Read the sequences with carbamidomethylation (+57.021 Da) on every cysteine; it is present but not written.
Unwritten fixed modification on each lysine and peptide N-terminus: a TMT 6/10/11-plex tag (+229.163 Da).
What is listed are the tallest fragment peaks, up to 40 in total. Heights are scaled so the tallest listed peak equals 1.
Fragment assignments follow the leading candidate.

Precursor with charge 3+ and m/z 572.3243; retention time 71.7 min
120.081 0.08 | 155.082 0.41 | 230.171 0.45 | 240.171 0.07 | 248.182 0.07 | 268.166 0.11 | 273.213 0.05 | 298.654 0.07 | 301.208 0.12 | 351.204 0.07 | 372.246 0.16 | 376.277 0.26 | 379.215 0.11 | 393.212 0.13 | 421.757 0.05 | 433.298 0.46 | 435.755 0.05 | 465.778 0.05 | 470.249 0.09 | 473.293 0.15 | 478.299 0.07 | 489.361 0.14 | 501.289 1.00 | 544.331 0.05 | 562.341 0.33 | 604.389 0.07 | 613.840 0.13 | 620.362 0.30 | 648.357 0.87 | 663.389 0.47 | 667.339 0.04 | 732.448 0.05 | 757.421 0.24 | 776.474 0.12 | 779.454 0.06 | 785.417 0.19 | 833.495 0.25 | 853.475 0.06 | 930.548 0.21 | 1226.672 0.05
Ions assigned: y1 = 376.277 | y2 = 433.298 | y3 = 562.341 | y4 = 663.389 | y5 = 776.474 | y6 = 833.495 | y7 = 930.548 | y7++ = 465.778 | b1 = 301.208 | b2 = 372.246 | b3 = 501.289 | b4 = 648.357 | b5 = 785.417 | b5++ = 393.212 | b7++ = 470.249 | y3-H2O = 544.331 | a1 = 273.213 | a3 = 473.293 | a4 = 620.362 | a5 = 757.421 | internal PG = 155.082 | internal PGL = 268.166 | Imm-F = 120.081 | intact tag = 230.171
Plausible peptides: {"AAEFHPGLTEGK": "confident"}
PTMs: only the fixed ones; Elemental formula: C72[13C]8H125N17[15N]2O22; Precursor neutral mass: 1713.951 Da; Stretches of unproven order: none

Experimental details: Source organism: Mus musculus. Conditions of this sample: material: spinal cord, Triton X-100 insoluble fraction; extract: 0.5% Triton X-100 insoluble fraction. Digested with trypsin. The spectra were recorded on Orbitrap Fusion Lumos.